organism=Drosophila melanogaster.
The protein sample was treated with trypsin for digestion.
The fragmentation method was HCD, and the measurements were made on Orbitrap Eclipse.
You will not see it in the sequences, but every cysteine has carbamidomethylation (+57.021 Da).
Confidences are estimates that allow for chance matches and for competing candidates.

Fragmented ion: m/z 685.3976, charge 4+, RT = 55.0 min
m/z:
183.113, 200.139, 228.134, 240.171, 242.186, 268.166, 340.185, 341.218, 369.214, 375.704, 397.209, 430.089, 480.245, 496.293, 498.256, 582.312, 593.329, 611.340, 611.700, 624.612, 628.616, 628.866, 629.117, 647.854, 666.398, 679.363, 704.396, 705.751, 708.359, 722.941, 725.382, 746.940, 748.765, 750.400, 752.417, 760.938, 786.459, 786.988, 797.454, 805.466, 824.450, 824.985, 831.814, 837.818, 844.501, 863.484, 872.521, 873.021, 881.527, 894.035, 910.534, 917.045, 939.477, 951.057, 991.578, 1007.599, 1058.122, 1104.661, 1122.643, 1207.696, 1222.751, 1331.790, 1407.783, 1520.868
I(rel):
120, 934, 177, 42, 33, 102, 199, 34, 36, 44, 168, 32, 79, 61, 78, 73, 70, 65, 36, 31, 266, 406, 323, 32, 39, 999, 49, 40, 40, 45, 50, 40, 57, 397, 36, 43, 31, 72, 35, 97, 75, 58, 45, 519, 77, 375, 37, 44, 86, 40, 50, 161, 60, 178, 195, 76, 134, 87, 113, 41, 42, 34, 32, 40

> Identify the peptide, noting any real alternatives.
  NIPGIETINVDKLNLLKLAPGGHVGR 0.99

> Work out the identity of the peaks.
679.363 y_7; 200.139 a_2; 837.818 y_24 3+; 628.866 y_24 4+ isotope; 750.400 y_8; 863.484 y_9; 629.117 y_24 4+ 2nd isotope; 628.616 y_24 4+; 340.185 y_7 2+; 991.578 y_10; 951.057 y_18 2+; 228.134 b_2; 397.209 internal PGIE; 1058.122 y_20 2+; 1122.643 y_21 2+; 268.166 internal IPG; 805.466 y_23 3+; 1104.661 y_11; 498.256 internal PGIET; 844.501 y_16 2+; 1007.599 y_19 2+; 582.312 y_6; 786.988 y_15 2+; 611.340 internal PGIETI; 496.293 y_10 2+; 748.765 y_21 3+; 725.382 b_7; 704.396 b_13 2+; 722.941 y_14 2+; 375.704 y_8 2+; 1207.696 y_23 2+; 705.751 y_20 3+; 894.035 y_17 2+; 708.359 b_7-NH3; 666.398 y_13 2+; 752.417 b_14-H2O 2+; 341.218 internal LNL; 1331.790 y_13; 242.186 internal KL; 647.854 b_12 2+; 1407.783 b_13; 786.459 y_22 3+